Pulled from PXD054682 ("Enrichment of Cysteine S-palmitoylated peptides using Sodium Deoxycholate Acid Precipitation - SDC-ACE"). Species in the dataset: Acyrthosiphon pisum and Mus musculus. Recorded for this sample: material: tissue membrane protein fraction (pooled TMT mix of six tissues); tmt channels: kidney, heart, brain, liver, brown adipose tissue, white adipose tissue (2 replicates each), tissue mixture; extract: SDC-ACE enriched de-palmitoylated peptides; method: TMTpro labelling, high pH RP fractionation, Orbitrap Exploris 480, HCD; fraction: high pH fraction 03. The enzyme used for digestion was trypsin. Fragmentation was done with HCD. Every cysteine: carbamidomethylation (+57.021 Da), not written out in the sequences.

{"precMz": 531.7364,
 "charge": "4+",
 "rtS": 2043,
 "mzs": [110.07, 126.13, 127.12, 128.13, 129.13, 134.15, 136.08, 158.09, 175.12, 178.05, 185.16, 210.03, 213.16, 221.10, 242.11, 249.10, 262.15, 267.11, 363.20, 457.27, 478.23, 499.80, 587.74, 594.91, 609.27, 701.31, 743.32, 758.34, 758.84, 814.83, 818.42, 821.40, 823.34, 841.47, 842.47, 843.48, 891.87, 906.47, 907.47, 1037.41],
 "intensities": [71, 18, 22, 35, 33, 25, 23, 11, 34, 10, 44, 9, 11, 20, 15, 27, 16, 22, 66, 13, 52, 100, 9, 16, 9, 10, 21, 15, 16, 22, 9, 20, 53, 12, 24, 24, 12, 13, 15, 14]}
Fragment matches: 110.07: immonium H, 158.09: y1-NH3, 175.12: y1, 185.16: a2, 213.16: b2, 249.10: int(EH-H2O), 262.15: y2, 267.11: int(EH), 363.20: y3, 478.23: y4, 594.91: y14+++, 609.27: y5, 701.31: b11++, 743.32: y12++, 758.34: b12++, 758.84: b12++ M+1, 814.83: y13-NH3++, 823.34: y13++, 891.87: y14++
Ranking:
  VIEHCSNFREENMDTSR (prob. 99%)
Modifications: only the fixed ones
Molecular formula: C85H134N28O32S2
Explained intensity: 53%
Bond coverage: 10 of 16
Source protein: Protein zer-1 homolog (Zer1, Q80ZJ6)
Residues: 763-779
Species: Mus musculus
Residues whose order the peaks leave open: V1-I2, S6-E11